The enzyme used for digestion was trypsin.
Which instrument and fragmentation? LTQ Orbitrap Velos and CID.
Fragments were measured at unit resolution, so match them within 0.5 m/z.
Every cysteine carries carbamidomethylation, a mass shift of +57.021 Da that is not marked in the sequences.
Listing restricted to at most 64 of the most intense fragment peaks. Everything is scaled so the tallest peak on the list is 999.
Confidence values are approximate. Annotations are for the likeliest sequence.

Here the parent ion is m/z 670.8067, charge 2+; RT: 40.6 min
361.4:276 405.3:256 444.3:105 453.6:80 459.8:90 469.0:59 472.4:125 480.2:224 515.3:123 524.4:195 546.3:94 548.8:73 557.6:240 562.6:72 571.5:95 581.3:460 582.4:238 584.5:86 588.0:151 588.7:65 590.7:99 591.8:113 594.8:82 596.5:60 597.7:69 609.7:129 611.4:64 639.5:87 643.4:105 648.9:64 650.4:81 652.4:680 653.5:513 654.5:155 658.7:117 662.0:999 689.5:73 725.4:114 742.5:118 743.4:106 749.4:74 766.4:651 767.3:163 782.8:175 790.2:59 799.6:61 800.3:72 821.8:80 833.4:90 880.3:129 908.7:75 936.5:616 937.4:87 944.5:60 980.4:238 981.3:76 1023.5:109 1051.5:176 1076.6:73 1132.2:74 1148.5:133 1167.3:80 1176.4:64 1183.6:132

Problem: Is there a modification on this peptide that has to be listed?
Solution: Modifications to report: none.

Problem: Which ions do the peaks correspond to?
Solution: y(2)+ +WR (361.4) | y(3)+ +Y (524.4) | y(4)+ +G (581.3) | y(5)+ +A (652.4) | y(6)+ +N (766.4) | y(8)+ +GL (936.5) | y(8)++ (469.0) | y(9)+ +D (1051.5) | y(10)++ +M (591.8) | b(4)+ (405.3) | b(7)+ +GLN (689.5) | b(10)+ +AGY (980.4) | y(6)-NH3+ (749.4) | y(11)-H2O++ (611.4) | b(5)-H2O+ (444.3) | b(9)-NH3+ (800.3) | b(11)-H2O+ (1148.5) | p-H2O++ (662.0) | y(6)+ M+1 (767.3) | y(8)+ M+1 (937.4) | b(10)+ M+1 (981.3)

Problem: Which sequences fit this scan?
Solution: TGMDGLNAGYWR (confidence 99%)

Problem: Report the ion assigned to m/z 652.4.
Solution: m/z 652.4 is y(5)+: the last 5 residues (AGYWR), charge 1+.

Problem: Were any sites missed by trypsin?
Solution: None were missed.

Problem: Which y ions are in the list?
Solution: y2, y3, y4, y5, y6, y8, y9 and y10.